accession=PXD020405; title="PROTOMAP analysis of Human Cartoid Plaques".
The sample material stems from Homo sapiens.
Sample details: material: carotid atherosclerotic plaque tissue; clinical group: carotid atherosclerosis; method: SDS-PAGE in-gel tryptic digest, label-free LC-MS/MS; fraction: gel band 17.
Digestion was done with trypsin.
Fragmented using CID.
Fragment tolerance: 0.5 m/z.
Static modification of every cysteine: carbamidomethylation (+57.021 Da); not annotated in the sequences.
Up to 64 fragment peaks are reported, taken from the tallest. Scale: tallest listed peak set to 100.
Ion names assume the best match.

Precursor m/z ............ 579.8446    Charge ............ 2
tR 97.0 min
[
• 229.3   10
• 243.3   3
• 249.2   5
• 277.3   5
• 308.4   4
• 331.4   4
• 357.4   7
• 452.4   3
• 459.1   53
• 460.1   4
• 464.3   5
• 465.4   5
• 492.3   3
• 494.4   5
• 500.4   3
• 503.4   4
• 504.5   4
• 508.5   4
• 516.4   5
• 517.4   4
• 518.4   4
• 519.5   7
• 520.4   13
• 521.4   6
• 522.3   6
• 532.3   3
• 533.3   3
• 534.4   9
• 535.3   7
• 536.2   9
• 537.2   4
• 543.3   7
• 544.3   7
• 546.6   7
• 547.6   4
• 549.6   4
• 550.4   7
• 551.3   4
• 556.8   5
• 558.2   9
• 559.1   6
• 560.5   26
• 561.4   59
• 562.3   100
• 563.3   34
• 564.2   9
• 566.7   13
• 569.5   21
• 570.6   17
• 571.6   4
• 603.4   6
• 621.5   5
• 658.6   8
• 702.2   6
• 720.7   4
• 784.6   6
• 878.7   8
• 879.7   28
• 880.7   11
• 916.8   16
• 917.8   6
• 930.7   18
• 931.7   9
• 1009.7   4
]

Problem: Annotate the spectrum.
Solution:
229.3 → y2 +PI
357.4 → y3 +K
520.4 → y4 +Y
720.7 → y6 +TV
916.8 → y8 +PV
459.1 → y8^2
243.3 → b2 +EI
930.7 → b8
503.4 → y4-NH3
621.5 → b6-H2O
784.6 → b7-H2O
1009.7 → b9-H2O
521.4 → y4+i
917.8 → y8+i
931.7 → b8+i

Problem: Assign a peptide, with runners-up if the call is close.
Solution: EIPVTVYKPI
Conf.: 0.95